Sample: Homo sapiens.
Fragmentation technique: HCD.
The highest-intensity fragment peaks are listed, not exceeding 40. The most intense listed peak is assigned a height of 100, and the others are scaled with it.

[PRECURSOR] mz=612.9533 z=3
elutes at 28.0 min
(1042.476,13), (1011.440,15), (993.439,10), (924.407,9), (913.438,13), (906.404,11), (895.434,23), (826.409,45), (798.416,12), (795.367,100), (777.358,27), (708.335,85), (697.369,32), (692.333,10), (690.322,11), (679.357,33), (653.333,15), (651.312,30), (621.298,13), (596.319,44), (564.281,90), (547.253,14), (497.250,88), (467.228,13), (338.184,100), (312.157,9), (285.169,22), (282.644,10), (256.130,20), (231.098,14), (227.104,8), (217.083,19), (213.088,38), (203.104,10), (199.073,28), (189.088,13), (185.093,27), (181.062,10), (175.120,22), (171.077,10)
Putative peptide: GARPDVTESESGSPEYR
Conf.: near certain, 99%
Modified residues: none | Monoisotopic mass: 1835.8286 Da | Precursor error: +5.2 ppm | Cleavages seen: 13 of 16 | Neutral mass: 1835.838 Da | Order not fixed by the main ion series: G1-R3, P4-D5
Marked peaks: 175.120 is y1, 185.093 is int. SP, 189.088 is int. ES-CO, 199.073 is int. ES-H2O, 203.104 is int. TE-CO, 213.088 is int. PD, 217.083 is int. ES, 227.104 is int. PE, 231.098 is int. TE, 282.644 is y4++, 285.169 is b3, 312.157 is int. PDV, 338.184 is y2, 467.228 is y3, 497.250 is b5, 547.253 is y4-NH3, 564.281 is y4, 596.319 is b6, 651.312 is y5, 679.357 is b7-H2O, 690.322 is y6-H2O, 697.369 is b7, 708.335 is y6, 777.358 is y7-H2O, 795.367 is y7, 798.416 is a8, 826.409 is b8, 895.434 is b9-H2O, 906.404 is y8-H2O, 913.438 is b9, 924.407 is y8, 993.439 is y9-H2O, 1011.440 is y9, 1042.476 is b10